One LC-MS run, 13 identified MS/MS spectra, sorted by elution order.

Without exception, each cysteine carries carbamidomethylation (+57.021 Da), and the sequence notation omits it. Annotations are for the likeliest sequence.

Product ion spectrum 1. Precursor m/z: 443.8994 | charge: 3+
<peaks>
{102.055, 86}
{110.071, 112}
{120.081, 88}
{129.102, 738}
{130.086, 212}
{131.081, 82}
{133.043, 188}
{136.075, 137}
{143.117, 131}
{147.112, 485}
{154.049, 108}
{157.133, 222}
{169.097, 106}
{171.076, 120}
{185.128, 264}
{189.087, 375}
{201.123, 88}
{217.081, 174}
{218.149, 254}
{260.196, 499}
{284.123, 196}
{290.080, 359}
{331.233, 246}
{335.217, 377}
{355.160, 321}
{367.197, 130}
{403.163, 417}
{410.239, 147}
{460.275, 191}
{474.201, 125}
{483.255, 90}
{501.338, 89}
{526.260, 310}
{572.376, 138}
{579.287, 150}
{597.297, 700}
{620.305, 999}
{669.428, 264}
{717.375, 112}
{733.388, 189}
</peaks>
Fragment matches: [(147.11, "y1"), (218.15, "y2"), (331.23, "y3"), (460.28, "y4"), (620.31, "y5"), (733.39, "y6"), (367.20, "y6^2"), (526.26, "b6"), (597.30, "b7"), (129.10, "y1-H2O"), (130.09, "y1-NH3"), (201.12, "y2-NH3"), (579.29, "b7-H2O"), (284.12, "int. PGE"), (355.16, "int. PGEA"), (403.16, "int. ICE"), (474.20, "int. EAIC"), (102.06, "imm E"), (133.04, "imm C(cam)")]
Best match: GGKPGEAICELAK, 0.99

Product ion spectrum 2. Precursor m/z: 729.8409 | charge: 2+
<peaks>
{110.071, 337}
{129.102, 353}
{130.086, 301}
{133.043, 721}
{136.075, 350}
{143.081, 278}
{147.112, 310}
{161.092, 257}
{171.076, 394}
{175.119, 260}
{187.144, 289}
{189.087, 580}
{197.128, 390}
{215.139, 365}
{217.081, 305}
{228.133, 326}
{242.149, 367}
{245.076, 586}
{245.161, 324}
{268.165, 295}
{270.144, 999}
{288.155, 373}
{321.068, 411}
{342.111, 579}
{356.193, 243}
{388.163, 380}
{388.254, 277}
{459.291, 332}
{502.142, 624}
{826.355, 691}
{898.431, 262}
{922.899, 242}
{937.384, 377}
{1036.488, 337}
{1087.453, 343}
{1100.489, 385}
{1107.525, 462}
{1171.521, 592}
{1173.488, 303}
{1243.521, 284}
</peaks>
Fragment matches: [(147.11, "y1"), (388.25, "y3"), (459.29, "y4"), (898.43, "y7"), (1100.49, "y9"), (1171.52, "y10"), (189.09, "b2"), (288.16, "b3"), (129.10, "y1-H2O"), (130.09, "y1-NH3"), (1036.49, "y9-CH4SO"), (1107.53, "y10-CH4SO"), (171.08, "b2-H2O"), (270.14, "b3-H2O"), (161.09, "a2"), (136.08, "imm Y")]
Best match: STVASDM(ox)YEALQK, 0.99

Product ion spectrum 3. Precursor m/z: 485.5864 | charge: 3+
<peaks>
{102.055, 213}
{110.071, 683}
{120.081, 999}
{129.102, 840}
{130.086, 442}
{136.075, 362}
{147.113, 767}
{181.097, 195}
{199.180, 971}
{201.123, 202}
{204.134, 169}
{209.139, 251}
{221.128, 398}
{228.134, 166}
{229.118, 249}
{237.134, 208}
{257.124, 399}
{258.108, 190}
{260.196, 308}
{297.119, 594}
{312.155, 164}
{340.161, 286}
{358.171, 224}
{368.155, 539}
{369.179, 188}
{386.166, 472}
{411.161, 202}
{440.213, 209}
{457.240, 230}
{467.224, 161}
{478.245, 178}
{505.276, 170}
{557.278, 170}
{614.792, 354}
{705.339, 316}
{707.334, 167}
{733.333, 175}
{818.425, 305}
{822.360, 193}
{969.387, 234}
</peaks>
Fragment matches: [(147.11, "y1"), (260.20, "y2"), (705.34, "y6"), (818.43, "y7"), (478.25, "y8^2"), (557.28, "y10^2"), (614.79, "y11^2"), (129.10, "y1-H2O"), (130.09, "y1-NH3"), (199.18, "a2"), (411.16, "int. DTGH"), (102.06, "imm E"), (110.07, "imm H")]
Best match: LIDTGHINSDEIK, 0.99

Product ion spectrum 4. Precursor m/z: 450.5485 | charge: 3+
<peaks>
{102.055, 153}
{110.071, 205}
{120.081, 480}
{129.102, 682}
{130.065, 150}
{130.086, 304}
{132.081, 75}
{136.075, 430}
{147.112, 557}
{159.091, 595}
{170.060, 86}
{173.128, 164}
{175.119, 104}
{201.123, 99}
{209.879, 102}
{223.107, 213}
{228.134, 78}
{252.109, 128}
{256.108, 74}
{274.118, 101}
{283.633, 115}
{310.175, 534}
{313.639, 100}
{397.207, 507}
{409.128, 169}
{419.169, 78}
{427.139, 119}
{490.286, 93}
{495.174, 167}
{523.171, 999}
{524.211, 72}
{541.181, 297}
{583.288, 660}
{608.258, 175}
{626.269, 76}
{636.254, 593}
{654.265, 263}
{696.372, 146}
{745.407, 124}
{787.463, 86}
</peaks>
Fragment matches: [(147.11, "y1"), (310.18, "y2"), (397.21, "y3"), (583.29, "y4"), (696.37, "y5"), (427.14, "b3"), (541.18, "b4"), (654.27, "b5"), (129.10, "y1-H2O"), (130.09, "y1-NH3"), (283.63, "y4-NH3^2"), (409.13, "b3-H2O"), (523.17, "b4-H2O"), (636.25, "b5-H2O"), (102.06, "a1"), (626.27, "a5"), (228.13, "int. NL"), (252.11, "int. HN"), (256.11, "int. WS-H2O"), (274.12, "int. WS"), (110.07, "imm H"), (136.08, "imm Y"), (159.09, "imm W")]
Best match: ECHNLLWSYK, 0.99

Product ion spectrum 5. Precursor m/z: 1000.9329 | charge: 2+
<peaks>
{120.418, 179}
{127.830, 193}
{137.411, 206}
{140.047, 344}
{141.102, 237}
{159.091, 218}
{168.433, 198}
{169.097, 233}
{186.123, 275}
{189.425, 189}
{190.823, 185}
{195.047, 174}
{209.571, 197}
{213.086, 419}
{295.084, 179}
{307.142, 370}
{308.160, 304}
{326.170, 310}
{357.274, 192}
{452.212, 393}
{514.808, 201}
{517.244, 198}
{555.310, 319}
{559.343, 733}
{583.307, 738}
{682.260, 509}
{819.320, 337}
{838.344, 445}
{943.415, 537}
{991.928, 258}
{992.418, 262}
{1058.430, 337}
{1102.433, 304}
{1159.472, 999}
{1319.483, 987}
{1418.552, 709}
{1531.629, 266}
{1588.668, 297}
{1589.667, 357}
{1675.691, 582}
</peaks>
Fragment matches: [(307.14, "y2"), (682.26, "y6"), (819.32, "y7"), (1102.43, "y10"), (1319.48, "y12"), (1418.55, "y13"), (1531.63, "y14"), (1588.67, "y15"), (1675.69, "y16"), (838.34, "y16^2"), (943.42, "y18^2"), (213.09, "b2"), (326.17, "b3"), (583.31, "b6"), (308.16, "b3-H2O"), (452.21, "b5-H2O"), (555.31, "a6"), (991.93, "parent-H2O^2"), (992.42, "parent-NH3^2"), (1589.67, "y15 iso1")]
Best match: DPISGLVCGGPEHGSCACK, 0.99

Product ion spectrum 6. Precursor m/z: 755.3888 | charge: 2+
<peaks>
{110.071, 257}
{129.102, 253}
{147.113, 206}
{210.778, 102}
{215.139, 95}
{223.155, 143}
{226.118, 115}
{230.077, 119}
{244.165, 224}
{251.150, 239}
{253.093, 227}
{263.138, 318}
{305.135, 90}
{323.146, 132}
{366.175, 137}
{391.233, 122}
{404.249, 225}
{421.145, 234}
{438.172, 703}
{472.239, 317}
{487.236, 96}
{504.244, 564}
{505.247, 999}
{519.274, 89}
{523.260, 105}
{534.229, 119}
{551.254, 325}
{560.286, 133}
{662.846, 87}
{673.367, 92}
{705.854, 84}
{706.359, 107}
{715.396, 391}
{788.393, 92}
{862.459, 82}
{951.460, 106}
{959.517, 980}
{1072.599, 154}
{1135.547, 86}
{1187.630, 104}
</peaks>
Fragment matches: [(147.11, "y1"), (404.25, "y4"), (519.27, "y5"), (715.40, "y7"), (862.46, "y8"), (959.52, "y9"), (1072.60, "y10"), (1187.63, "y11"), (662.85, "y12^2"), (323.15, "b3"), (438.17, "b4"), (551.25, "b5"), (129.10, "y1-H2O"), (305.14, "b3-H2O"), (421.15, "b4-NH3"), (534.23, "b5-NH3"), (523.26, "a5"), (253.09, "int. HD"), (366.18, "int. HDI"), (110.07, "imm H")]
Best match: ANHDIPFPVDGTVK, 0.99
Further peaks fit a co-eluting peptide: DNGDGTYDIGCVPK, 2+, precursor 755.83. Ions: b2 230.08, y2 244.17, y5 560.29, y6 673.37, y7 788.39, y8 951.46

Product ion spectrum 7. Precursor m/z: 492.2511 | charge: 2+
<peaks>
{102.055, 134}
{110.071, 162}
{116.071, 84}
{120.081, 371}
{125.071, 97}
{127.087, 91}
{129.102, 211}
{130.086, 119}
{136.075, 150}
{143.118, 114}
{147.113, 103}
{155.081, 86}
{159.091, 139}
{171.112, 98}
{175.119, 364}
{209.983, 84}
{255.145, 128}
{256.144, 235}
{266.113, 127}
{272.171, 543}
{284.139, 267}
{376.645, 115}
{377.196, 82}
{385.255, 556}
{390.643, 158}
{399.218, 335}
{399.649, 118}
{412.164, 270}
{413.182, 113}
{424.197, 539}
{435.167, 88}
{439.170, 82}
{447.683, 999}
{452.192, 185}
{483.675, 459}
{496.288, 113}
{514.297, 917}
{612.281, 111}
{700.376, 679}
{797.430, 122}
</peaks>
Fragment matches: [(175.12, "y1"), (272.17, "y2"), (385.26, "y3"), (514.30, "y4"), (700.38, "y5"), (797.43, "y6"), (399.22, "y6^2"), (255.15, "y2-NH3"), (496.29, "y4-H2O"), (266.11, "b3-H2O"), (452.19, "b4-H2O"), (102.06, "a1"), (127.09, "int. GP-CO"), (155.08, "int. GP"), (256.14, "int. PW-CO"), (284.14, "int. PW"), (413.18, "int. PWE"), (159.09, "imm W")]
Best match: EGPWELPR, 0.99

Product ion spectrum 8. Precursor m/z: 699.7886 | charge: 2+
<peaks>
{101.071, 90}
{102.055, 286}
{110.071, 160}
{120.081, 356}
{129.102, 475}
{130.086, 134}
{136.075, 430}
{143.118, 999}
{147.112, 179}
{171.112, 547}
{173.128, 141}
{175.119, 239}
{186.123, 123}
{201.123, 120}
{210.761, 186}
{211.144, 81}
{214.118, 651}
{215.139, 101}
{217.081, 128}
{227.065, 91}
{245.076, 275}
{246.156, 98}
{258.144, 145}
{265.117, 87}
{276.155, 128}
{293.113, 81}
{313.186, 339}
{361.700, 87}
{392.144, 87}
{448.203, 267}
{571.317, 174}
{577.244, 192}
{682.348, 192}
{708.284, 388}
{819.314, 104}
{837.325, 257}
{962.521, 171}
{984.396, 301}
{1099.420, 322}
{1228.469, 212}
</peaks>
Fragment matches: [(147.11, "y1"), (276.16, "y2"), (448.20, "y4"), (577.24, "y5"), (708.28, "y6"), (837.33, "y7"), (984.40, "y8"), (1099.42, "y9"), (1228.47, "y10"), (171.11, "b2"), (129.10, "y1-H2O"), (130.09, "y1-NH3"), (258.14, "y2-H2O"), (819.31, "y7-H2O"), (143.12, "a2"), (217.08, "int. ED-CO"), (227.07, "int. ED-H2O"), (245.08, "int. ED"), (392.14, "int. EDF"), (102.06, "imm E"), (120.08, "imm F")]
Best match: GLEDFEMEGDEK, 0.99

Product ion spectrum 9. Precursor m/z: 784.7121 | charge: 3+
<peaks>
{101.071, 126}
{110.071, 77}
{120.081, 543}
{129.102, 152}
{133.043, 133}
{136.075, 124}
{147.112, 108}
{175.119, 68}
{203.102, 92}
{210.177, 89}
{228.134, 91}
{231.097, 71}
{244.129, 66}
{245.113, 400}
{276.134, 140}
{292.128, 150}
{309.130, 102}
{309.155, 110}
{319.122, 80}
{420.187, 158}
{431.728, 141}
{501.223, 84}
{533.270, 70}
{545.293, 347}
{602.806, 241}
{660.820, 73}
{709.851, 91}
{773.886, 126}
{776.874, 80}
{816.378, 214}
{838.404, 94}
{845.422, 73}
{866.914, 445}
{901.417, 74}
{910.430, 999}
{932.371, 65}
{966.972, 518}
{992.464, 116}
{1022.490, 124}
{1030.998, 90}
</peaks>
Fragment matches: [(175.12, "y1"), (431.73, "y7^2"), (545.29, "y9^2"), (602.81, "y10^2"), (709.85, "y12^2"), (773.89, "y13^2"), (838.40, "y14^2"), (866.91, "y15^2"), (910.43, "y16^2"), (966.97, "y17^2"), (1031.00, "y18^2"), (292.13, "b3"), (420.19, "b4"), (533.27, "b5"), (845.42, "y7-NH3"), (901.42, "y16-H2O^2"), (1022.49, "y18-NH3^2"), (228.13, "int. QV"), (276.13, "int. FQ"), (101.07, "imm Q"), (120.08, "imm F"), (136.08, "imm Y")]
Best match: SGFQLSGEQVDDQVPYRPSSR, 0.99

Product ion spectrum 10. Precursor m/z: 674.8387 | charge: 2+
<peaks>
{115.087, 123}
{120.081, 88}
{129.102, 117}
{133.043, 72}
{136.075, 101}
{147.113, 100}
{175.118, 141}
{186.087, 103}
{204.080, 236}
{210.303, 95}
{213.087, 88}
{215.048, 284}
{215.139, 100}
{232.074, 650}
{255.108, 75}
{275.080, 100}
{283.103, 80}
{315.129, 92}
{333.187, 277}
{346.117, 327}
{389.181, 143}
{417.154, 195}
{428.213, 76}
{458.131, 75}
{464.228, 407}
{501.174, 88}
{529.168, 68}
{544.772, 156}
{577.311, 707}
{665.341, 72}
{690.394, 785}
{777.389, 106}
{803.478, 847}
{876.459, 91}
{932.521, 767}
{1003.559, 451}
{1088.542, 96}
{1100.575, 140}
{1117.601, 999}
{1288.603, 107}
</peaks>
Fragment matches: [(175.12, "y1"), (333.19, "y3"), (464.23, "y4"), (577.31, "y5"), (690.39, "y6"), (803.48, "y7"), (932.52, "y8"), (1003.56, "y9"), (1117.60, "y10"), (232.07, "b2"), (346.12, "b3"), (417.15, "b4"), (1100.58, "y10-NH3"), (529.17, "b5-NH3"), (204.08, "a2"), (186.09, "int. NA"), (275.08, "int. CN"), (315.13, "int. NAE"), (428.21, "int. NAEL"), (133.04, "imm C(cam)")]
Best match: ACNAELIIMGTR, 0.99

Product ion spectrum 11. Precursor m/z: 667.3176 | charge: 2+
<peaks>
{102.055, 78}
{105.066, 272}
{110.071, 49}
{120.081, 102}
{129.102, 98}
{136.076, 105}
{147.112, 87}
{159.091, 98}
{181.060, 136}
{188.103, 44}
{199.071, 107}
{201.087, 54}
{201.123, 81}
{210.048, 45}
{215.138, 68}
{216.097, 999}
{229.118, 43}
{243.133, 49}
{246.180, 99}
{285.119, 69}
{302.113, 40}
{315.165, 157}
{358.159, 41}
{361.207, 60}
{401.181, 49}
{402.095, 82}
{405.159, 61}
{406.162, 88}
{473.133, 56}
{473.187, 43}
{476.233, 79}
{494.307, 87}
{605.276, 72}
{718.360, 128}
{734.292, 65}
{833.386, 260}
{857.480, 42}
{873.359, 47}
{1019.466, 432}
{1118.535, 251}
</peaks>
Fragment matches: [(147.11, "y1"), (246.18, "y2"), (361.21, "y3"), (476.23, "y4"), (605.28, "y5"), (718.36, "y6"), (833.39, "y7"), (1019.47, "y8"), (1118.54, "y9"), (216.10, "b2"), (315.17, "b3"), (129.10, "y1-H2O"), (199.07, "b2-NH3"), (188.10, "a2"), (201.12, "int. DL-CO"), (215.14, "int. LE-CO"), (229.12, "int. DL"), (243.13, "int. LE"), (302.11, "int. WD"), (358.16, "int. DLE"), (401.18, "int. VWD"), (473.19, "int. DLED"), (102.06, "imm E"), (159.09, "imm W")]
Best match: SQVWDLEDDVK, 0.99

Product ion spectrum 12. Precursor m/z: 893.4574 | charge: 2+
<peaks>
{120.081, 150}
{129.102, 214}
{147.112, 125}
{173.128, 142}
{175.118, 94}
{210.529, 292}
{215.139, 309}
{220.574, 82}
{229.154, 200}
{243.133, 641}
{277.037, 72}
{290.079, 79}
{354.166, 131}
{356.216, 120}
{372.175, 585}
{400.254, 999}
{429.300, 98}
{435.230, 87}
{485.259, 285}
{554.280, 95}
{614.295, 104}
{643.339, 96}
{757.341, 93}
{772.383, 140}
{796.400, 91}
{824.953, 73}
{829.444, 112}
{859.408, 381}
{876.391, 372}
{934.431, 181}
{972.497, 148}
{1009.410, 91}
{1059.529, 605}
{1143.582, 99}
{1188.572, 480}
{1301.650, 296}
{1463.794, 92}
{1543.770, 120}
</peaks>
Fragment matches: [(147.11, "y1"), (400.25, "y4"), (643.34, "y6"), (772.38, "y7"), (859.41, "y8"), (972.50, "y9"), (1059.53, "y10"), (1188.57, "y11"), (1301.65, "y12"), (1543.77, "y14"), (243.13, "b2"), (372.18, "b3"), (485.26, "b4"), (1143.58, "b10"), (129.10, "y1-H2O"), (229.15, "y2-NH3"), (354.17, "b3-H2O"), (796.40, "b7-H2O"), (215.14, "a2"), (356.22, "int. ELL")]
Best match: IEELLESLSEQDPGVK, 0.99

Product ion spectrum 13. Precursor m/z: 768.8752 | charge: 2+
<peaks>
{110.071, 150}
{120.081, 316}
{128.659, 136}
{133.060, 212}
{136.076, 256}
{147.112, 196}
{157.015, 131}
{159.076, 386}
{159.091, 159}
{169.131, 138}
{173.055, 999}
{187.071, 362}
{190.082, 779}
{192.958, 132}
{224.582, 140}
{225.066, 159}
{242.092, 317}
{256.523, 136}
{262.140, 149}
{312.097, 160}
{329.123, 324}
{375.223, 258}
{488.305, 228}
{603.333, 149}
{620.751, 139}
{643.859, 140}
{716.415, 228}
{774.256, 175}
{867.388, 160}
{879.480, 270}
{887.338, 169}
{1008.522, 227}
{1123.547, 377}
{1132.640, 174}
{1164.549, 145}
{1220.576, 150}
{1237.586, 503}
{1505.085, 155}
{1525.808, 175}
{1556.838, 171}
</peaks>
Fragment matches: [(147.11, "y1"), (262.14, "y2"), (375.22, "y3"), (488.31, "y4"), (603.33, "y5"), (716.42, "y6"), (879.48, "y7"), (1008.52, "y8"), (1123.55, "y9"), (1237.59, "y10"), (187.07, "b2"), (1220.58, "y10-NH3"), (159.08, "a2"), (136.08, "imm Y")]
Best match: DALNDEYLDLLDK, 0.99

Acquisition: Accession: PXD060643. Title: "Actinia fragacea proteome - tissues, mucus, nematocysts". The sample under study is from Actinia fragacea. Conditions of this sample: extract: SDT buffer protein extract, trypsin digest. Protease: trypsin. Measurements were performed with Q Exactive HF as the instrument.